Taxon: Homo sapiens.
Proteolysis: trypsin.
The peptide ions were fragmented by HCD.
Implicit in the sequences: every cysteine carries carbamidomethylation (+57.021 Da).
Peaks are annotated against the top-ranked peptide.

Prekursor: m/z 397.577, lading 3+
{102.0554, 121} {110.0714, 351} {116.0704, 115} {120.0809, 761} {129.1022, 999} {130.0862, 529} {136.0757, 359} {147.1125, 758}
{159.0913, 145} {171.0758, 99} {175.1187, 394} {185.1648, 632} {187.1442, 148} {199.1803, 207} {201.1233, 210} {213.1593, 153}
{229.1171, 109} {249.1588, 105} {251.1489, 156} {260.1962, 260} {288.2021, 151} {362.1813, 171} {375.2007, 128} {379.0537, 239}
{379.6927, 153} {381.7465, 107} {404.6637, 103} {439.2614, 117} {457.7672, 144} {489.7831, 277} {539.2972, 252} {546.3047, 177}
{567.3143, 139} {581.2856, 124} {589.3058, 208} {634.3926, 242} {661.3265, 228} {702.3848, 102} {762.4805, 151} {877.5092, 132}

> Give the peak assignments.
147.1125 y1, 260.1962 y2, 634.3926 y5, 762.4805 y6, 381.7465 y6 2+, 877.5092 y7, 439.2614 y7 2+, 489.7831 y8 2+, 213.1593 b2, 129.1022 y1-H2O, 130.0862 y1-NH3, 185.1648 a2, 375.2007 internal-NLF, 120.0809 F immonium

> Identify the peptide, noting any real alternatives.
VLTDKNLFLK
Confidence: 99%